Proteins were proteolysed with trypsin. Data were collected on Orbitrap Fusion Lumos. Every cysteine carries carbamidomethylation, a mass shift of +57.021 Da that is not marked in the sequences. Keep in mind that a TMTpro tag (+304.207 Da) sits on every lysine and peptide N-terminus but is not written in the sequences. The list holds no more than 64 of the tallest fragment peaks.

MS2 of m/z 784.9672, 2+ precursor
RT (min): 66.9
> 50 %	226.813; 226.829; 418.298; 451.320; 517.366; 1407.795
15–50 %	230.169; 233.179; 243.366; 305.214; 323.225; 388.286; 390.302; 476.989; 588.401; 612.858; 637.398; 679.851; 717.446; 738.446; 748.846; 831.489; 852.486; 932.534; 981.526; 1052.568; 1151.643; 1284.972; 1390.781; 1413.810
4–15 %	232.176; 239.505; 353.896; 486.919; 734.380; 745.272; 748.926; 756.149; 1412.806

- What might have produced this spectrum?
  #1 LVAENTWK (confidence 0.99)

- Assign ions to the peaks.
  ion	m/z
whole tag	305.214
a1	390.302
b1	418.298
y1	451.320
b2	517.366
b3	588.401
y2	637.398
b4	717.446
y3	738.446
b5	831.489
y4	852.486
b6	932.534
y5	981.526
y6	1052.568
y7	1151.643

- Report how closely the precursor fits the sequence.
  The calculated m/z equals 784.9682; accordingly, the error equals -1.3 ppm.

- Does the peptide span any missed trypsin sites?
  None present.

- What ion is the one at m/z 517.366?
  m/z 517.366 is assigned as b2, that is, the first 2 residues (LV), charge 1+.